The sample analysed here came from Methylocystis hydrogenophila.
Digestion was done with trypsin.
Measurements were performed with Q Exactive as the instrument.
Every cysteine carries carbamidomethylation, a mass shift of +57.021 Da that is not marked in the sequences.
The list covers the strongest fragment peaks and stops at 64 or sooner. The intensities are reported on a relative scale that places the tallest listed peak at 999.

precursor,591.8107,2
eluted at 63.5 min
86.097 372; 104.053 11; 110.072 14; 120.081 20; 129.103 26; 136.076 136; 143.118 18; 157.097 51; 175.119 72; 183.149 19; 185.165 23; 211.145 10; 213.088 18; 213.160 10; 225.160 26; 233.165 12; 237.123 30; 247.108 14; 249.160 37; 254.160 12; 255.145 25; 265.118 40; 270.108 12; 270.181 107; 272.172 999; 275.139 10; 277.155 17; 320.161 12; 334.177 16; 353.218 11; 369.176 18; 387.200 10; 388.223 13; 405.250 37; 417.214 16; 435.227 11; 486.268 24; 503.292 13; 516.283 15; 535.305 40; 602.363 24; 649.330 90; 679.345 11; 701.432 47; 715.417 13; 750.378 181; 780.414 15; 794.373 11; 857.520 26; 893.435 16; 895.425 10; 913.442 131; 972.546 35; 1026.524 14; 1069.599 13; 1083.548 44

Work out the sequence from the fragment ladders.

A neutral mass of 1181.607 Da follows from the precursor at m/z 591.8107 with charge 2+.

Reading the y ions from the C-terminus, with water plus a proton (19.018) as the start:
y1 175.119: +156.101 = R
y2 272.172: +97.053 = P
y3 387.200: +115.028 = D
y4 486.268: +99.068 = V
y5 649.330: +163.062 = Y
y6 750.378: +101.048 = T
y7 913.442: +163.064 = Y
y8 1026.524: +113.082 = L/I
y9 1083.548: +57.024 = G
From the last y ion to the whole peptide (MH+): 99.07 = V

Starting from a proton (1.007), the b series reads from the N-terminus:
b 157.097: +156.090 = perhaps R, or G + V (order unknown)
b 270.181: +113.084 = L/I

The matched peptide is VGLYTYVDPR, calculated mass 1181.608 Da. The masses do not tell L from I, so that choice is not read from the ladders.

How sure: firm
Peak identities: L/I immonium at 86.097, a2 at 129.103, Y immonium at 136.076, b2 at 157.097, y1 at 175.119, int DP at 213.088, int YT-28 at 237.123, int YT-18 at 247.108, int LY-28 at 249.160, y2-18 at 254.160, y2-17 at 255.145, int YT at 265.118, b3 at 270.181, y2 at 272.172, int LY at 277.155, int GLY at 334.177, y3 at 387.200, int GLYT at 435.227, y4 at 486.268, b5-18 at 516.283, y5 at 649.330, b6-18 at 679.345, y6 at 750.378, b8-18 at 893.435, y7-18 at 895.425, y7 at 913.442, y8 at 1026.524, y9 at 1083.548